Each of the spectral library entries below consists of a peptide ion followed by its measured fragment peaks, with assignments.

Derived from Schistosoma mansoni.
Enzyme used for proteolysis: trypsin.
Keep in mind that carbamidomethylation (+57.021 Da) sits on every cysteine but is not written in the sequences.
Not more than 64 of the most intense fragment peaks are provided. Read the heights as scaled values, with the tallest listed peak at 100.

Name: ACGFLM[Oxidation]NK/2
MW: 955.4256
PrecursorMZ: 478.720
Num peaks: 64
72.082 27
84.045 6
84.081 20 K-NH3 immonium
86.097 48 L/I immonium
89.072 100
110.071 7
115.087 30
120.081 14 F immonium
129.102 43 y1-H2O
130.086 12 y1-NH3
133.043 11 C(cam) immonium
139.124 35
141.066 8
147.113 24 y1
171.113 8
175.119 6
197.092 10
198.022 6
198.622 7
201.124 7
204.080 25 a2
205.098 6
207.076 12
215.049 36
218.060 7
224.103 6
225.087 10
226.119 7
232.075 28 b2
244.129 6 y2-NH3
246.181 15
252.098 7
253.082 10
256.166 5
261.128 6
261.156 24 y2
262.086 5
270.109 6
278.151 9
289.096 6 b3
299.208 6
306.145 6
318.181 19 internal-GFL
327.202 10
344.193 15 y3-CH4SO
365.128 10 internal-CGF
391.165 5 y3-NH3
395.167 16
402.270 15
408.192 26 y3
426.272 6
457.277 18 y4-CH4SO
501.339 10
521.275 36 y4
572.376 35
595.321 6
604.344 13 y5-CH4SO
644.339 5
661.367 76 y6-CH4SO
668.342 16 y5
671.444 16
694.389 8
725.364 61 y6
794.524 9
Certainty: 99%